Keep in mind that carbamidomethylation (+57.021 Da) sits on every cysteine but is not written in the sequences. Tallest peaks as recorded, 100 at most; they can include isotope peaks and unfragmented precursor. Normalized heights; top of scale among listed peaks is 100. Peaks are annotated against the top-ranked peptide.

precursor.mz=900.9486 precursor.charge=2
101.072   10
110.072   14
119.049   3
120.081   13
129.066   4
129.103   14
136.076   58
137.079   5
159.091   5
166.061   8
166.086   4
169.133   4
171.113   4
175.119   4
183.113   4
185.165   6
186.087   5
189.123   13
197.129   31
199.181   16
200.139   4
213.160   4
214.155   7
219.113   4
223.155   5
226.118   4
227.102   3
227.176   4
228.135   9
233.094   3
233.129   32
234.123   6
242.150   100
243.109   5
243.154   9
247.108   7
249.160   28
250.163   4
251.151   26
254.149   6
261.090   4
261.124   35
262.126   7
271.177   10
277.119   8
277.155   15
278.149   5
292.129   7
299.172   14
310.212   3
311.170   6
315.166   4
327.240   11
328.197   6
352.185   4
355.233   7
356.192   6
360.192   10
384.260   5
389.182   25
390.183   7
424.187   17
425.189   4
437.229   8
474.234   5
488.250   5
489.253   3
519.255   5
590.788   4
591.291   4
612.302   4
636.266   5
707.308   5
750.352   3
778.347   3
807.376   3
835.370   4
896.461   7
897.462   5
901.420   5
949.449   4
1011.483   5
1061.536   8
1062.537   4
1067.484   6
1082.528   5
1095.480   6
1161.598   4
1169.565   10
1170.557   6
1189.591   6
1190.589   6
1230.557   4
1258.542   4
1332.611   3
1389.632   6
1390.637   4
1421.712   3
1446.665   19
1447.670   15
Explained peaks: y(2) +IG = 189.123; y(3) +Y = 352.185; y(5) +PY = 612.302; y(7) +RQ = 896.461; y(8) +D = 1011.483; y(9) +A = 1082.528; y(10) +S = 1169.565; y(11) +Y = 1332.611; y(12) +G = 1389.632; y(13) +G = 1446.665; b(2) +GA = 129.066; b(3) +L = 242.150; b(4) +I = 355.233; b(11) = 1061.536; b(12) +Q = 1189.591; y(2)-H2O = 171.113; a(2) = 101.072; a(3) = 214.155; a(4) = 327.240; a(12) = 1161.598; int. IGG = 228.135; int. QPY = 389.182; int. PYY = 424.187; imm. Y = 136.076; imm. Y isotope = 137.079; b(3) isotope = 243.154; int. QPY isotope = 390.183; int. PYY isotope = 425.189; y(7) isotope = 897.462; b(11) isotope = 1062.537; b(12) isotope = 1190.589; y(12) isotope = 1390.637; y(13) isotope = 1447.670
Suggested sequence: GALIGGYSADRQPYYIG, 99%
Precursor mass error: -0.9 ppm
Share of listed intensity explained: 44%
Cleavages seen: 13 of 16
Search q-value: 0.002
Neutral mass: 1799.883 Da
Cleavage: one end was not made by the enzyme
Residues whose order the peaks leave open: G1-A2, P13-Y14, I16-G17

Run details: Species of origin: Macrostomum lignano. The sample: strain: DV1. The proteins underwent trypsin digestion. Precursors were fragmented using HCD; instrument: Q Exactive.